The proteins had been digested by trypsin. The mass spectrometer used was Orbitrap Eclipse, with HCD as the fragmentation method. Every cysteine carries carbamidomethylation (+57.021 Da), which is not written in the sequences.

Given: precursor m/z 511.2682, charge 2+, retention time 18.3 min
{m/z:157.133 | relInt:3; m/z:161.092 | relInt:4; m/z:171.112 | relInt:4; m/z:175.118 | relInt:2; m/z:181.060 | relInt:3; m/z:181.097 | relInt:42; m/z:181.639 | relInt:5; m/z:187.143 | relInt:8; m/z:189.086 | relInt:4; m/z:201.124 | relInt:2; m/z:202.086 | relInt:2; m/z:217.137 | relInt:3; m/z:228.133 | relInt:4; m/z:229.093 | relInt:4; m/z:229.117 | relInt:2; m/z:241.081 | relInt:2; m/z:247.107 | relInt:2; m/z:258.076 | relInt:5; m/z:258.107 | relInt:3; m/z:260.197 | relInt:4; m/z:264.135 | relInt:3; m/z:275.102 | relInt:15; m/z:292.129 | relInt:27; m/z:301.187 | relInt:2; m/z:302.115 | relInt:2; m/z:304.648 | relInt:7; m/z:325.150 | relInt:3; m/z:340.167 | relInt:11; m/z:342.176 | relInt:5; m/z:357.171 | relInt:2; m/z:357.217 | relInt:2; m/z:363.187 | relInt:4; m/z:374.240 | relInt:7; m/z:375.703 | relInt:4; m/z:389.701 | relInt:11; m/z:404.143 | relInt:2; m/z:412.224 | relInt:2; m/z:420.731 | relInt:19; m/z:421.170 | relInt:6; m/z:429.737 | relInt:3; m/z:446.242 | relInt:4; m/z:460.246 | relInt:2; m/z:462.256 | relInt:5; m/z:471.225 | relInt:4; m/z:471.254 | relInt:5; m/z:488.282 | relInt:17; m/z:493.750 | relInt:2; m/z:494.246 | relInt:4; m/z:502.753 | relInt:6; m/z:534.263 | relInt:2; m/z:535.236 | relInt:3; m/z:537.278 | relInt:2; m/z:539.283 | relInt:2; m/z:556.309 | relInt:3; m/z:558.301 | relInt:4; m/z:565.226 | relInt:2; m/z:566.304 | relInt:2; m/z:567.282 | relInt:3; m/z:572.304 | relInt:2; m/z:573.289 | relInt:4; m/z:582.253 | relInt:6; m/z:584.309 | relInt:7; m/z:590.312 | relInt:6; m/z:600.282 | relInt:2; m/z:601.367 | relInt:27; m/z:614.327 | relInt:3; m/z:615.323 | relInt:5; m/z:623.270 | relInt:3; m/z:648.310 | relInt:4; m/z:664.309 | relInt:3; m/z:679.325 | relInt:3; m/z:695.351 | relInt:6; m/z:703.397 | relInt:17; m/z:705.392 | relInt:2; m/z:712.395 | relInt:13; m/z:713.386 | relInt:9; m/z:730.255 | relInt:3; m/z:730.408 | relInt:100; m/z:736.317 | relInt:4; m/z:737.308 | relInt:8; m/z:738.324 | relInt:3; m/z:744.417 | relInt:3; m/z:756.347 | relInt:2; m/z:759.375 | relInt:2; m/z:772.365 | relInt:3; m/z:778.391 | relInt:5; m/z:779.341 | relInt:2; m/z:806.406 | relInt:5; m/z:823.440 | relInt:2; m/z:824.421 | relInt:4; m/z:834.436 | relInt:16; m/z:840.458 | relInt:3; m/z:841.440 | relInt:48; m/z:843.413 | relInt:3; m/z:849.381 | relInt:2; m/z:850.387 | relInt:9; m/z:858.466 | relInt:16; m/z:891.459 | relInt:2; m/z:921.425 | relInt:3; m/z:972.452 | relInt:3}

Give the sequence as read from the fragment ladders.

Precursor (2+) at m/z 511.2682: neutral mass 1020.522 Da.

Take water plus a proton (19.018) as the start and read the y series from the C-terminus:
y2 260.197: +241.179 = possibly K + L/I
y3 374.240: +114.043 = N
y4 488.282: +114.042 = N
y5 601.367: +113.085 = L/I
y6 730.408: +129.041 = E
y7 858.466: +128.058 = Q
Subtracting the last y ion from MH+: 163.06 = Y

The b-ion series, read from the N-terminus, with a start of 1.007 (one proton):
b2 292.129: +291.122 = possibly Q + Y
b3 421.170: +129.041 = E

Partial sequence: YQELNN<gap 241.179>. L is written for L/I.

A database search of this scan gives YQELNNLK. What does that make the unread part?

241.179 Da is LK, whose residues add up to 241.179.
Peptide mass: 1020.524 Da (calculated).

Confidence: firm, 99%
Fragment ions: 260.197 -> y2 +LK; 374.240 -> y3 +N; 488.282 -> y4 +N; 601.367 -> y5 +L; 301.187 -> y5++; 730.408 -> y6 +E; 858.466 -> y7 +Q; 429.737 -> y7++; 292.129 -> b2 +YQ; 421.170 -> b3 +E; 357.217 -> y3-NH3; 471.254 -> y4-NH3; 712.395 -> y6-H2O; 713.386 -> y6-NH3; 840.458 -> y7-H2O; 841.440 -> y7-NH3; 420.731 -> y7-H2O++; 275.102 -> b2-NH3; 404.143 -> b3-NH3; 264.135 -> a2; 502.753 -> p-NH3++; 228.133 -> int(LN); 229.093 -> int(NN); 258.107 -> int(QE); 342.176 -> int(LNN)
Looks chimeric with: STMLQVSEK, charge 2, m/z 511.76; its peaks: 189.086 -> b2; 363.187 -> y3; 462.256 -> y4; 590.312 -> y5; 703.397 -> y6; 834.436 -> y7